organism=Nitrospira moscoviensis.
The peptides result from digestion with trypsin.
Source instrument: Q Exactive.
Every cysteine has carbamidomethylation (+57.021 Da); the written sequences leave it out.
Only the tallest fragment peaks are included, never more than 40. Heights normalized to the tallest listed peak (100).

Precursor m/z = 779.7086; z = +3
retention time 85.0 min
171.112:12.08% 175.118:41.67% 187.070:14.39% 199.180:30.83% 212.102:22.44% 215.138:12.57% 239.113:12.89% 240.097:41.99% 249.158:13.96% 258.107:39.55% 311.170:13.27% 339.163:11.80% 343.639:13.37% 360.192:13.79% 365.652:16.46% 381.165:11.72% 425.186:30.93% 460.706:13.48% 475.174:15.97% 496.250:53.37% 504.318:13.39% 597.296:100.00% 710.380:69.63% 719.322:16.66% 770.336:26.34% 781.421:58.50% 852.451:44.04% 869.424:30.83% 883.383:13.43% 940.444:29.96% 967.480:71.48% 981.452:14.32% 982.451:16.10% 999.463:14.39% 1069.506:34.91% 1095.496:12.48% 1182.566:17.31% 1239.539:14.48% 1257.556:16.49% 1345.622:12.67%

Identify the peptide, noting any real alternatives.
{"EQVGWHYVNSGIDAALTGTYR": 0.99}

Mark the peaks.
mz,ion
171.112,internal-GI
175.118,y1
187.070,internal-DA
215.138,internal-LT
240.097,b2-H2O
258.107,b2
339.163,b3-H2O
381.165,internal-GWH
496.250,y4
597.296,y5
710.380,y6
719.322,b6-H2O
770.336,b14-NH3^2+
781.421,y7
852.451,y8
869.424,y16^2+
967.480,y9
981.452,b8-H2O
982.451,b8-H2O 13C
999.463,b8
1095.496,b9-H2O
1239.539,b11-H2O
1257.556,b11

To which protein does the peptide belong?
Putative Nitrite oxidoreductase, alpha subunit (NITMOv2_4534, A0A0K2GIY8), residues 448 to 468; number of other genes with the same peptide: 1.

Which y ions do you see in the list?
y1, y4, y5, y6, y7, y8, y9 and y16.

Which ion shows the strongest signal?
The signal at m/z 597.296 corresponds to y5, namely the last 5 residues (TGTYR), charge 1+.